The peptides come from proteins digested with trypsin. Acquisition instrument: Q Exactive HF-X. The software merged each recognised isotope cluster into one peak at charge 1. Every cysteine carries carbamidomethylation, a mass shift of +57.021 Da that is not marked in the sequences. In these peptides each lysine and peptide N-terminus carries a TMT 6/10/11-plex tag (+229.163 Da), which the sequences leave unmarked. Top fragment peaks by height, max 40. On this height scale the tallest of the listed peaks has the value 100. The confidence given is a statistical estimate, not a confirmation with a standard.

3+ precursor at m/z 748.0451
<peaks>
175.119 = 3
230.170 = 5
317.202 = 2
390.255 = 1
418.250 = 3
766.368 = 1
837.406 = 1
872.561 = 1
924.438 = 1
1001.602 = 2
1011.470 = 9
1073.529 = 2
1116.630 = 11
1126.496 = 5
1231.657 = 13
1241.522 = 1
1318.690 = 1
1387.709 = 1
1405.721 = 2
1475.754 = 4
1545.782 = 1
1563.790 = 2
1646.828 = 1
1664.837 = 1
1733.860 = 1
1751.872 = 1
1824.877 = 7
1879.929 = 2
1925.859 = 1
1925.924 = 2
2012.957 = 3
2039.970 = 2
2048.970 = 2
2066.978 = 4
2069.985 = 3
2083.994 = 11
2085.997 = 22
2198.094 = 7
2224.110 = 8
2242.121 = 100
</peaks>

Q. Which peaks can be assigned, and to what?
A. 2242.121 parent | 1231.657 b7 | 1116.630 b6 | 1011.470 y10 | 1824.877 y15 | 230.170 intact tag | 1126.496 y11 | 175.119 y1 | 418.250 b2 | 317.202 b1 | 1925.924 y16 | 1563.790 b11 | 1001.602 b5 | 1405.721 b9 | 1879.929 b14 | 1241.522 y12 | 766.368 y7 | 1318.690 b8 | 1545.782 b11-H2O | 924.438 y9 | 1664.837 b12 | 837.406 y8 | 1751.872 b13 | 390.255 a2 | 872.561 b4 | 1733.860 b13-H2O | 1387.709 b9-H2O | 1646.828 b12-H2O

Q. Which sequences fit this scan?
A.
- STPKEDDSSASTSQSTR	high, 99%

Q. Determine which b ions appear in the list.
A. b1, b2, b4, b5, b6, b7, b8, b9, b11, b12, b13 and b14.

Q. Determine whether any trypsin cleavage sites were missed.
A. The missed-cleavage count is 1, with no cut after K4.

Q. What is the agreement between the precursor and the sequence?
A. Calc. m/z 748.0448, error +0.4 ppm.